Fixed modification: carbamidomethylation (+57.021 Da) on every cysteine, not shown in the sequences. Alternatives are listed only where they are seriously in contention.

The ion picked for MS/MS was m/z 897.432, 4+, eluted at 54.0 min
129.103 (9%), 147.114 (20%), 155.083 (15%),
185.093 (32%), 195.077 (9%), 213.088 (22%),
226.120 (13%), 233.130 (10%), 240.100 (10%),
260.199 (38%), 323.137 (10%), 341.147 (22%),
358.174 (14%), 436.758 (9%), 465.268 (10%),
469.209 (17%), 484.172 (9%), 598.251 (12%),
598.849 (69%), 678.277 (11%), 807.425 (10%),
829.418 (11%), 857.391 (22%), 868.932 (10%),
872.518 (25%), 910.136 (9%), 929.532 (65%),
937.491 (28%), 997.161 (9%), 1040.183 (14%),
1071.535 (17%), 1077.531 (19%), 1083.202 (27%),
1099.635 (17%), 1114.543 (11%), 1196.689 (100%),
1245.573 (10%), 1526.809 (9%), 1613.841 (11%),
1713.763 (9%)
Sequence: DPQQEDFLQGRMPGNPYSSNEPGIGPLMRDIK (90%)
Mods: none; Chemical formula: C154H240N44O51S2; Theoretical neutral mass: 3585.6981 Da; Explained intensity: 81%; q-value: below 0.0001; Neutral mass: 3585.699 Da; Stretches of unproven order: D1-P2, D6-Q9, G10-M12, P13-N15, P16-Y17, S19-E21, G23-I24, P26-D30
Peak assignments: 1196.689: y(11), 598.849: y(11)++, 929.532: y(8), 260.199: y(2), 185.093: a(2), 937.491: y(17)++, 341.147: b(3), 213.088: b(2), 857.391: b(15)++, 147.114: y(1), 1099.635: y(10), 469.209: b(4), 1071.535: y(20)++, 155.083: int PG, 1040.183: y(28)+++, 226.120: int PQ, 598.251: b(5), 678.277: int PYSSNE, 1613.841: y(15), 829.418: y(23)+++, 465.268: y(8)++, 323.137: b(3)-H2O, 807.425: y(15)++, 129.103: y(1)-H2O, 436.758: y(7)++, 195.077: b(2)-H2O, 997.161: y(27)+++, 1526.809: y(14), 1713.763: b(15)

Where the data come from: Enzymatic digestion was performed using trypsin. Instrument = Orbitrap Exploris 480; fragmentation = HCD.